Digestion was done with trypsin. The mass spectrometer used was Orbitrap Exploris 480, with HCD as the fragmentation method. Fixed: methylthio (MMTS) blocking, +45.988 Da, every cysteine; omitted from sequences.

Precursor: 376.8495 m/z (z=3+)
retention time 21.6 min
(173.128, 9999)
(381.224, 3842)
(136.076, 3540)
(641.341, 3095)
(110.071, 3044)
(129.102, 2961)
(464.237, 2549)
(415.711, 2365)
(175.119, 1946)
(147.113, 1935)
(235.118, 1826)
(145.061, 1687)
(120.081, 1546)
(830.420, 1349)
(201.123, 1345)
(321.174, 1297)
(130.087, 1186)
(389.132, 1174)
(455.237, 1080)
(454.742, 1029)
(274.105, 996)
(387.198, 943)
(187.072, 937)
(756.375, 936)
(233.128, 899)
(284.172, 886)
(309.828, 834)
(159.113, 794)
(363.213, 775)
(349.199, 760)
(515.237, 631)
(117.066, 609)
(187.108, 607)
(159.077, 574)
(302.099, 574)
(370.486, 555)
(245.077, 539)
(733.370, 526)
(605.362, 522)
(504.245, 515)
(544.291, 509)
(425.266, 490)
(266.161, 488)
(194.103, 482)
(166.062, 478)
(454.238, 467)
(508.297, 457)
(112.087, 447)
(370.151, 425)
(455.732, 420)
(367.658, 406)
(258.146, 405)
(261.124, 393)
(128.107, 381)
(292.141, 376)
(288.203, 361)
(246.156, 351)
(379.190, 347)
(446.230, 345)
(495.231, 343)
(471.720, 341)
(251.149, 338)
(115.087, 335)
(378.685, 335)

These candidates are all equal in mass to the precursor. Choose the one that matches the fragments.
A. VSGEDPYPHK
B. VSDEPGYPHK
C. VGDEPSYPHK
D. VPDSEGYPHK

A, namely VSGEDPYPHK. Match counts for b and y ions: 11 for A, 7 for B, 5 for C and 5 for D.

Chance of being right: 99%
What each peak is:
110.071  imm(H)
129.102  y1-H2O
130.087  y1-NH3
136.076  imm(Y)
147.113  y1
159.113  a2
187.108  b2
266.161  y2-H2O
274.105  internal SGE
284.172  y2
302.099  internal GED
321.174  y5++
363.213  y3-H2O
378.685  y6++
381.224  y3
389.132  internal SGED
471.720  y8++
515.237  y9++
544.291  y4
641.341  y5
756.375  y6